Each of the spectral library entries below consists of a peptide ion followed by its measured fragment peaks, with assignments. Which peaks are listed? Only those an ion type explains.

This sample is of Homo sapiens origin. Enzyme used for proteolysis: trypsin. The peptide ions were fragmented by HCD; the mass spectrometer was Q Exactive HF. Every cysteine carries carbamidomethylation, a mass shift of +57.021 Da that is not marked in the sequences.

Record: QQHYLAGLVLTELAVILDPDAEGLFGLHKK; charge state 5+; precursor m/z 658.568
227.1747 5 int. IL
229.1170 9 int. LD
231.0961 6 int. TE
233.1651 10 int. LF-CO
243.1351 8 int. EL
261.1618 6 int. LF
284.1967 7 int. LAV
326.1725 7 int. LDP
342.2018 8 int. ILD
344.1831 7 int. LTE
412.2660 11 y3
456.2404 10 b8²⁺
505.7739 17 b9²⁺
550.3175 7 y10²⁺
603.8367 27 b11-H2O²⁺
612.8364 10 b11²⁺
656.3554 100 y12²⁺
668.3574 22 b12-H2O²⁺
677.3605 12 b12²⁺
677.8578 14 b12²⁺ iso1
713.8732 34 y13²⁺
770.4102 44 y14²⁺
770.9107 49 y14²⁺ iso1
798.3878 17 b7
826.9488 33 y15²⁺
876.4862 21 y16²⁺
899.5461 18 y8
911.4720 33 b8
912.0117 9 y17²⁺
1010.5383 29 b9
1028.5886 10 y9
1099.6235 11 y10
1214.6459 7 y11
1311.7080 35 y12
1426.7327 12 y13
ID confidence: almost certain

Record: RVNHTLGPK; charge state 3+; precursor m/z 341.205
72.0816 30 Imm-V
74.0607 22 y1²⁺
84.0814 100 Imm-K-NH3
86.0970 76 Imm-L/I
110.0717 75 Imm-H
112.0873 7 Imm-R-NH3
129.1025 72 y1-H2O
130.0865 26 y1-NH3
147.1129 41 y1
226.1552 10 y2-H2O
244.1664 41 y2
254.1427 16 b4²⁺
295.6611 11 b5-H2O²⁺
301.1902 20 y3
304.6667 19 b5²⁺
335.1998 20 precursor-H2O³⁺
370.2199 28 b3
380.7146 20 b7-H2O²⁺
389.7202 21 b7²⁺
414.2717 12 y4
507.2809 14 b4
515.3184 9 y5
ID confidence: almost certain

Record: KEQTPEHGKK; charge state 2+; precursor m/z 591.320
84.0815 90 Imm-K-NH3
129.1025 100 y1-H2O
147.1133 20 y1
186.1231 16 int. GK
240.1354 29 b2-H2O
332.2302 16 y3
469.2924 25 y4
509.7589 16 b9-NH3²⁺
518.2619 54 b9²⁺
527.2704 21 y9²⁺
582.3123 47 precursor-H2O²⁺
582.8060 70 precursor-NH3²⁺
695.3844 49 y6
796.4338 21 y7
850.4065 14 b7
906.4783 13 y8-H2O
924.4914 30 y8
1035.5287 24 b9
1053.5427 52 y9
ID confidence: almost certain

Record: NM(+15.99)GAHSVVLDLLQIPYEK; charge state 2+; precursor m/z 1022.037
147.1120 7 y1
233.1280 8 int. PY-CO
242.1498 12 int. LQ
258.1444 8 y2-H2O
261.1241 8 int. PY
262.0859 5 b2
276.1555 11 y2
390.1668 14 int. PYE
520.7467 5 b10²⁺
527.2042 8 b5
536.2722 100 y4
577.2819 7 b11²⁺
614.2353 6 b6
649.3612 14 y5
713.3025 7 b7
777.4033 5 y6
812.3719 8 b8
925.4521 8 b9
976.4918 7 b10-CH4SO
990.0370 23 precursor-CH4SO²⁺
1013.0141 6 precursor-H2O²⁺
1013.5345 10 precursor-NH3²⁺
1040.4854 18 b10
1089.5648 6 b11-CH4SO
1118.6292 9 y9
1153.5581 12 b11
1202.6576 7 b12-CH4SO
1231.6890 6 y10
1266.6536 13 b12
1394.7177 15 b13
1429.8280 5 y12
1443.8013 13 b14-CH4SO
1490.7445 6 b14-NH3
1507.8047 22 b14
1516.8718 9 y13
1724.9473 9 y15
ID confidence: almost certain

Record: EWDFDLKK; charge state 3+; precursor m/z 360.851
84.0449 5 Imm-E-H2O
84.0815 7 Imm-K-NH3
86.0969 100 Imm-L/I
88.0397 3 Imm-D
102.0555 1 a1
120.0810 35 Imm-F
129.1025 11 y1-H2O
130.0864 3 y1-NH3
147.1129 7 y1
159.0919 3 Imm-W
194.6498 4 y3²⁺
275.2090 3 y2
298.1191 2 b2-H2O
325.6987 4 y5²⁺
376.1873 1 int. FDL
378.1302 2 int. DFD
383.2115 5 y6²⁺
388.2933 3 y3
503.3202 7 y4
ID confidence: almost certain